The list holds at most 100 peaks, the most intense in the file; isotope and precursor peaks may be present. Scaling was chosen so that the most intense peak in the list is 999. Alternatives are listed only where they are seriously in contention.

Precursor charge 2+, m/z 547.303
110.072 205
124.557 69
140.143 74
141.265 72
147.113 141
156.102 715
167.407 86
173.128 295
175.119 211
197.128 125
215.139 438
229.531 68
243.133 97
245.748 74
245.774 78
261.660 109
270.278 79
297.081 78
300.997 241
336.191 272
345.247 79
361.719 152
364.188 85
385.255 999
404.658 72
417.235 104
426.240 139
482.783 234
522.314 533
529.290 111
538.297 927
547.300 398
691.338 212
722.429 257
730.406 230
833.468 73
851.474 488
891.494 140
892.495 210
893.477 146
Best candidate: ELEK(+72.02)HPLR, 75%; else something unlisted, 25%
Measured neutral mass: 1092.591 Da
Identified fragments:
y1: 175.119
y3: 385.255
y4: 522.314
y4(2+): 261.660
y5: 722.429
y5(2+): 361.719
y6: 851.474
y6(2+): 426.240
y7(2+): 482.783
b2: 243.133
y6-H2O: 833.468
y6-H2O(2+): 417.235
b5-H2O: 691.338
a2: 215.139
prec-H2O(2+): 538.297
prec(2+): 547.300
immonium H: 110.072

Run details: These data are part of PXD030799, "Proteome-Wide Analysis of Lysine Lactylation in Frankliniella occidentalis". Taxonomy: Frankliniella sp. BIOUG14947-G11. Conditions of this sample: material: whole insect; extract: anti-lactyllysine immunoaffinity enrichment. Proteins were proteolysed with trypsin. Acquisition details: instrument Q Exactive HF, fragmentation HCD.